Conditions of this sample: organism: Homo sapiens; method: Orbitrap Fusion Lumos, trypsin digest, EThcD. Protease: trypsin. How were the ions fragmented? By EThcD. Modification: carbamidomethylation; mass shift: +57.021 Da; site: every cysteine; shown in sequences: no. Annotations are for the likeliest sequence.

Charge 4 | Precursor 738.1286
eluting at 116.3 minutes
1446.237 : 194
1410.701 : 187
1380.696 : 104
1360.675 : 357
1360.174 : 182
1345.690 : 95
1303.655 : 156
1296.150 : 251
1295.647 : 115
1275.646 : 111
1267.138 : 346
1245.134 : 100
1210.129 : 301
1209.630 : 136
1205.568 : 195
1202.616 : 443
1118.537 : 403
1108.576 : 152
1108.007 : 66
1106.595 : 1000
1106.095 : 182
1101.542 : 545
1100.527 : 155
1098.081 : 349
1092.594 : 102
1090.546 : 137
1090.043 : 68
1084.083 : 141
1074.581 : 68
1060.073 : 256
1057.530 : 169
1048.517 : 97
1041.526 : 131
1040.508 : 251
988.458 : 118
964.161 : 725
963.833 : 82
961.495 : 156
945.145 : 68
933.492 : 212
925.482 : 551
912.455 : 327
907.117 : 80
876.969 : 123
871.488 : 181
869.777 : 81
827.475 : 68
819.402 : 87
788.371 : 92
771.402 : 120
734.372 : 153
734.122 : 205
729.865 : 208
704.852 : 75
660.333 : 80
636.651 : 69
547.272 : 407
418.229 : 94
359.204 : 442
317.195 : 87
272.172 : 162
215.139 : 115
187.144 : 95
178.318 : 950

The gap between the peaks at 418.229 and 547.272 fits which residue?
Spacing 129.043 -> glutamate (E), residue mass 129.043.

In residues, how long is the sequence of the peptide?
Its length is 26 residues.

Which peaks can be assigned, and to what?
925.482 -> c17++, 1101.542 -> c10, 1202.616 -> z21++, 547.272 -> c5, 1360.675 -> c24++ isotope, 1267.138 -> c23++, 912.455 -> y24+++, 1210.129 -> c22++ isotope, 1060.073 -> c19++, 1040.508 -> z18++, 1296.150 -> z23++ isotope, 933.492 -> y16++, 1410.701 -> c25++, 1360.174 -> c24++, 871.488 -> c8, 1303.655 -> y23++, 1100.527 -> y9-NH3, 1090.546 -> z19++ isotope, 1209.630 -> c22++, 771.402 -> y13++, 988.458 -> z8, 215.139 -> b2, 1295.647 -> z23++, 1048.517 -> y18++, 187.144 -> a2, 418.229 -> c4, 819.402 -> c15++, 907.117 -> c24+++, 704.852 -> b13++, 1090.043 -> z19++

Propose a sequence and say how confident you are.
TIEGEKPVDDNPIPDIVLRDPSDWTK
Confidence in the match: 0.99
Alternative assignments: none

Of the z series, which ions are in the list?
z8, z18, z19, z21 and z23.

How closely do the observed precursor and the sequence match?
Using the theoretical m/z of 738.1265, one obtains an error of +2.9 ppm.

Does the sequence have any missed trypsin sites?
No cut occurred after R19, so the count is 1.

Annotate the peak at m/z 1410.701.
Identity of m/z 1410.701: c25++ - the first 25 residues (TIEGEKPVDDNPIPDIVLRDPSDWT), charge 2+.